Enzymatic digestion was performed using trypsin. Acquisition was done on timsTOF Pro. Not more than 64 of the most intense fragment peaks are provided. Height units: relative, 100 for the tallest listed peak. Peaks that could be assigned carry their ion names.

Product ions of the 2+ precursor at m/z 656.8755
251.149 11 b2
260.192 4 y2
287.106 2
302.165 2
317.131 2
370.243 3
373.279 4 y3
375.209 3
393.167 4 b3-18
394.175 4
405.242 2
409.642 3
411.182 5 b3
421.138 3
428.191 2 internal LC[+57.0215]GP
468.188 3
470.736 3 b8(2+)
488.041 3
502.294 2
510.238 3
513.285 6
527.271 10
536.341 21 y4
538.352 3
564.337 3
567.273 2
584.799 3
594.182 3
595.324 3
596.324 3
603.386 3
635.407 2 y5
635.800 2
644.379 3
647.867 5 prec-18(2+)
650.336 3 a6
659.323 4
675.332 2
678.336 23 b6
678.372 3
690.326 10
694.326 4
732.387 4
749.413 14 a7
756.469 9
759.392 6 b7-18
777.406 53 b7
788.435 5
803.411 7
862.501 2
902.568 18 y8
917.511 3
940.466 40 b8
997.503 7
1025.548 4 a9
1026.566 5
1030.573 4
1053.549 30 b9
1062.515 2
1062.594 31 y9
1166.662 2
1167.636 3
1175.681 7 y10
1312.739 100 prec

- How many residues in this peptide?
  The peptide is 11 residues long.

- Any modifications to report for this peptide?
  Yes: carbamidomethylation on C3.

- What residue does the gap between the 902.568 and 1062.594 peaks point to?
  The spacing comes out at 160.026. That corresponds to cysteine (C) with carbamidomethylation, residue mass 160.031.

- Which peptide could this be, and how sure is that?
  HLC[+57.0215]GPLVYLLK
Probability: 0.99